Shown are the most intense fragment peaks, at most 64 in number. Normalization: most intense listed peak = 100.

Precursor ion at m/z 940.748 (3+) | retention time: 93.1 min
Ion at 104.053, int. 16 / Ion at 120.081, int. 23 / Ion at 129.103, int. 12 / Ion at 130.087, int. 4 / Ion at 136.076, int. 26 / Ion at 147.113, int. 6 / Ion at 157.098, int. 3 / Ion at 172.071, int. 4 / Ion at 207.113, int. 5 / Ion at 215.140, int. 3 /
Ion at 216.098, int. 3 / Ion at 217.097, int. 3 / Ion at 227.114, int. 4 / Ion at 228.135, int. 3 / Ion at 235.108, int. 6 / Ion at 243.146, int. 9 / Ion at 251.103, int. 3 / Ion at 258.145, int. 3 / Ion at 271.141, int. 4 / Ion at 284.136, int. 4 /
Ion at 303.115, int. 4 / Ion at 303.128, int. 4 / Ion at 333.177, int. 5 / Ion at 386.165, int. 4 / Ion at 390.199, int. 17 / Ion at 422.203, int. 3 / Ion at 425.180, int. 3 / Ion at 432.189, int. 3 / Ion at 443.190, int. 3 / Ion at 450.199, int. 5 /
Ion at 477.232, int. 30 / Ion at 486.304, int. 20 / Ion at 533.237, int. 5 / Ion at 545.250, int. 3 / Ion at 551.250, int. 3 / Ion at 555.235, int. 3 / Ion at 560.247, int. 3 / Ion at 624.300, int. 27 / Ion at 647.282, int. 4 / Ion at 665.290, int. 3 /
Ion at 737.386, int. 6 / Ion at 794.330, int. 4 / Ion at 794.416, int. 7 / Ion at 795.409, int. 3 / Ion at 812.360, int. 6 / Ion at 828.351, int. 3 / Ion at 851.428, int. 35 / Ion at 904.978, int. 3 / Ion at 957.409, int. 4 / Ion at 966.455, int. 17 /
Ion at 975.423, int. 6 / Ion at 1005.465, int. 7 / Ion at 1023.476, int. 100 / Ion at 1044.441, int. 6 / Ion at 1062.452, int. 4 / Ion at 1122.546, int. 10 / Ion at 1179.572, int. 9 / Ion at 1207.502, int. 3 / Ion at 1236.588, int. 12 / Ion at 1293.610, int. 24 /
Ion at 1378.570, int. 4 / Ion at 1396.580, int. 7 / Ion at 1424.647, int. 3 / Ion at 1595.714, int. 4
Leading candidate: FSSGATGGFYSYGGGMGGGVGDGGLFSGGEK
Match confidence: 99%
Modifications: none; Formula: C123H174N32O43S; Protein: Keratin, type I cytoskeletal 24 (KRT24, Q2M2I5); Location: 111-141; Taxon: Homo sapiens; Precursor neutral mass: 2819.222 Da; Order not fixed by the main ion series: F1-S2, S3-A5, G29-E30
Peaks accounted for:
* 147.113 = y1 +K
* 333.177 = y3 +GE
* 390.199 = y4 +G
* 477.232 = y5 +S
* 624.300 = y6 +F
* 737.386 = y7 +L
* 851.428 = y9 +GG
* 966.455 = y10 +D
* 1023.476 = y11 +G
* 1122.546 = y12 +V
* 1179.572 = y13 +G
* 1236.588 = y14 +G
* 1293.610 = y15 +G
* 1424.647 = y16 +M
* 1595.714 = y19 +GGG
* 235.108 = b2 +FS
* 450.199 = b5 +SGA
* 551.250 = b6 +T
* 665.290 = b8 +GG
* 812.360 = b9 +F
* 975.423 = b10 +Y
* 1062.452 = b11 +S
* 1396.580 = b15
* 129.103 = y1-18
* 130.087 = y1-17
* 258.145 = y2-18
* 1005.465 = y11-18
* 217.097 = b2-18
* 432.189 = b5-18
* 533.237 = b6-18
* 647.282 = b8-18
* 957.409 = b10-18
* 1044.441 = b11-18
* 1207.502 = b12-18
* 1378.570 = b15-18
* 207.113 = a2
* 422.203 = a5
* 157.098 = int. GV
* 172.071 = int. GGG
* 216.098 = int. SGA
* 228.135 = int. GGL
* 251.103 = int. YS
* 271.141 = int. GGGV
* 303.115 = int. GGGM
* 303.128 = int. SSGA
* 425.180 = int. GGFY
* 104.053 = imm. M
* 120.081 = imm. F
* 136.076 = imm. Y

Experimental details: Sample from Homo sapiens. Experimental condition: material: saliva; clinical group: healthy; fraction: 2. The proteins underwent trypsin digestion. The experiment used HCD for fragmentation.